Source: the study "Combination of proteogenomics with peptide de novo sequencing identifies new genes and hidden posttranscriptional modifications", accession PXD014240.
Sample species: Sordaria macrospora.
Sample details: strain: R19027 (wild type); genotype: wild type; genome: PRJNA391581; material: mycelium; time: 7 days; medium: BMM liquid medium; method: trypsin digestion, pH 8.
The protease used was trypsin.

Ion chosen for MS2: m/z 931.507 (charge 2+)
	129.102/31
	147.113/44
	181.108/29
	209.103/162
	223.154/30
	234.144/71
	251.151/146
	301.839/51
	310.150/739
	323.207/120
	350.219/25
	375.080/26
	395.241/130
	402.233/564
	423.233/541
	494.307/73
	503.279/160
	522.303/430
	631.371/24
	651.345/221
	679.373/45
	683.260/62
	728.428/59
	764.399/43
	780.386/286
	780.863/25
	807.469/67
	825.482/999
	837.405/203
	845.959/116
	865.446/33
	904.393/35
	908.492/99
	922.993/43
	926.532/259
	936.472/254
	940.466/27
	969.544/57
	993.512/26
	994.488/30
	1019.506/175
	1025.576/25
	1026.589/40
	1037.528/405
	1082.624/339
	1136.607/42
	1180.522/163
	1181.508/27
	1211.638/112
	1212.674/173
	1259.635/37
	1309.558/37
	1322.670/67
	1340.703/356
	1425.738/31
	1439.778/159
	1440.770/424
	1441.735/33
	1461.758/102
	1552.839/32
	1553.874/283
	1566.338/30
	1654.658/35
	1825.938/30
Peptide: TAHLVEEGVTPPKTPASK
Estimated confidence: 99%
Elemental formula: C82H136N22O27; Theoretical neutral mass: 1860.9945 Da; Bond coverage: 14 of 17; Protein's organism: Sordaria macrospora; Observed mass: 1860.999 Da; Order not fixed by the main ion series: T1-H3, P15-A16
Ions assigned:
147.11 → y(1)
234.14 → y(2)
402.23 → y(4)
503.28 → y(5)
631.37 → y(6)
728.43 → y(7)
825.48 → y(8)
926.53 → y(9)
1082.62 → y(11)
1340.70 → y(13)
1439.78 → y(14)
1552.84 → y(15)
310.15 → b(3)
423.23 → b(4)
522.30 → b(5)
651.35 → b(6)
780.39 → b(7)
837.41 → b(8)
936.47 → b(9)
1037.53 → b(10)
129.10 → y(1)-H2O
807.47 → y(8)-H2O
1322.67 → y(13)-H2O
1019.51 → b(10)-H2O
395.24 → a(4)
494.31 → a(5)
922.99 → parent-NH3 2+
181.11 → internal-AH-CO
209.10 → internal-AH
223.15 → internal-HL-CO
251.15 → internal-HL
323.21 → internal-PPK
350.22 → internal-HLV